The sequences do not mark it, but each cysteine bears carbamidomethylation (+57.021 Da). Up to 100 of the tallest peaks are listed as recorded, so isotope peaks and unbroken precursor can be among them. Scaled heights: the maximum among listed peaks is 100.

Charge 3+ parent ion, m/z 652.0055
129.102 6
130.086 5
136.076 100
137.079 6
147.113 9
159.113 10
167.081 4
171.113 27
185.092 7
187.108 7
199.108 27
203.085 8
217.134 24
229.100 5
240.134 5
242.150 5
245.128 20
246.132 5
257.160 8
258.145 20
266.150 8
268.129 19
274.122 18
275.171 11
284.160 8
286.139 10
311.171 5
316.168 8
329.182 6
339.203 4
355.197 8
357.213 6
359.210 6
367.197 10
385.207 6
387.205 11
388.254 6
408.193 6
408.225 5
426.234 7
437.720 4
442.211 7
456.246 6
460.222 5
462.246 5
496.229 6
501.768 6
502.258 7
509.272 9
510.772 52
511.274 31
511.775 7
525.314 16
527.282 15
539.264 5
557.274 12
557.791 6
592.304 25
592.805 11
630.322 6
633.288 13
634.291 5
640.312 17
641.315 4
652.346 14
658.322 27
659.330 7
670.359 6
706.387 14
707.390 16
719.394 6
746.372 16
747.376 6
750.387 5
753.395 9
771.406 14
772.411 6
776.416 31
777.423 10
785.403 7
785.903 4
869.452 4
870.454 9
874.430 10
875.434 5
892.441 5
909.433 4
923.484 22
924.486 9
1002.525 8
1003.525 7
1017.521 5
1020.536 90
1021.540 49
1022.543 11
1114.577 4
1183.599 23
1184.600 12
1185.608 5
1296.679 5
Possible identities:
1) TPSVAAMIYPFGGHHIQK 0.99
Modifications: none
Chemical formula: C90H136N24O23S
Theoretical neutral mass: 1952.9931 Da
Error: +0.8 ppm
Intensity explained: 83%
Backbone bonds with an ion: 15 of 17
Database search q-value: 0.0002
Peak identities: 129.102 [y1-H2O], 130.086 [y1-NH3], 136.076 [immonium Y], 137.079 [immonium Y 13C], 147.113 [y1], 159.113 [SV-CO internal], 167.081 [PS-H2O internal], 171.113 [a2], 185.092 [PS internal], 187.108 [SV internal], 199.108 [b2], 203.085 [AM internal], 217.134 [PF-CO internal], 242.150 [IQ internal], 245.128 [PF internal], 246.132 [PF internal 13C], 257.160 [y2-H2O], 258.145 [a3], 266.150 [PSV-H2O internal], 268.129 [b3-H2O], 274.122 [AAM internal], 275.171 [y2], 284.160 [PSV internal], 286.139 [b3], 316.168 [AMI internal], 329.182 [SVAA internal], 355.197 [PSVA internal], 357.213 [a4], 367.197 [b4-H2O], 385.207 [b4], 387.205 [AAMI internal], 388.254 [y3], 408.193 [MIY internal], 426.234 [PSVAA internal], 456.246 [b5], 462.246 [y8 2+], 496.229 [PFGGH internal], 502.258 [y9-NH3 2+], 509.272 [b6-H2O], 510.772 [y9 2+], 511.274 [y9 2+ 13C], 511.775 [y9 2+ 13C2], 525.314 [y4], 527.282 [b6], 557.274 [PSVAAM internal], 592.304 [y10 2+], 592.805 [y10 2+ 13C], 633.288 [PFGGHH internal], 634.291 [PFGGHH internal 13C], 640.312 [b7-H2O], 641.315 [b7-H2O 13C], 658.322 [b7], 659.330 [b7 13C], 719.394 [y6], 753.395 [b8-H2O], 771.406 [b8], 772.411 [b8 13C], 776.416 [y7], 777.423 [y7 13C], 785.403 [y14 2+], 785.903 [y14 2+ 13C], 869.452 [y16-H2O 2+], 923.484 [y8], 924.486 [y8 13C], 1020.536 [y9], 1021.540 [y9 13C], 1022.543 [y9 13C2], 1183.599 [y10], 1184.600 [y10 13C], 1185.608 [y10 13C2], 1296.679 [y11]

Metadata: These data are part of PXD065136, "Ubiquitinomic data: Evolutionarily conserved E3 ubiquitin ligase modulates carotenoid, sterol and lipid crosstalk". Derived from Phaffia rhodozyma. Sample conditions: strain: CBS 6938; material: cells; time: 12 h culture; extract: K-ε-GG ubiquitin remnant peptide enrichment. Proteins were cut into peptides with trypsin. Mass spectrometer Q Exactive HF-X, fragmentation HCD.